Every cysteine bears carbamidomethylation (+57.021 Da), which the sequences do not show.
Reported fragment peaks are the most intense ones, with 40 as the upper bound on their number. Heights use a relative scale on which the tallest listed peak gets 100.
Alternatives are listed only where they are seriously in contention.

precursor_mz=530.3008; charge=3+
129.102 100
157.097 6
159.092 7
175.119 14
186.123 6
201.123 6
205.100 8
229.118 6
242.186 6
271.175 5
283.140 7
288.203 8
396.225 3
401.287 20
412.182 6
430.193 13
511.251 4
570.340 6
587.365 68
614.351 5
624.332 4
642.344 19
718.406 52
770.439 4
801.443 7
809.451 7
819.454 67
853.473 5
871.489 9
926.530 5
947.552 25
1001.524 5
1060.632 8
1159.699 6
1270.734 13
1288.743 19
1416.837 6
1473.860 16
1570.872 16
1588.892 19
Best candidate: N(deam)GKEVLKTMWLLR
Confidence in the match: high
Modifications: deamidation on N1; Monoisotopic mass: 1587.8807 Da; Precursor mass error: -0.1 ppm; Intensity explained: 75%; Protein match: Avidin (AVD, P02701); Taxon: Gallus gallus; Residues the ladder does not order: none
Peaks accounted for:
- y1, 175.12
- y2, 288.20
- y3, 401.29
- y4, 587.37
- y5, 718.41
- y6, 819.45
- y7, 947.55
- y8, 1060.63
- y9, 1159.70
- y10, 1288.74
- y11, 1416.84
- y12, 1473.86
- b4, 430.19
- b6, 642.34
- b7, 770.44
- b8, 871.49
- y2-NH3, 271.18
- y4-NH3, 570.34
- y6-H2O, 801.44
- y10-H2O, 1270.73
- b3-H2O, 283.14
- b4-H2O, 412.18
- b5-H2O, 511.25
- b6-H2O, 624.33
- b8-H2O, 853.47
- a6, 614.35
- p, 1588.89
- int GK, 186.12
- int EV-CO, 201.12
- int EV, 229.12
- int LK, 242.19
- imm W, 159.09

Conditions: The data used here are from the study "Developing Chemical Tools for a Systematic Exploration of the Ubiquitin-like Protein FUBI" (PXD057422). Sample from Homo sapiens. Recorded for this sample: strain: HEK293T; material: cell lysate pulldown; extract: neutravidin affinity pulldown. The proteins had been digested by trypsin. MS used: Orbitrap Exploris 480. Note that fragments of known charge are reported as if singly charged.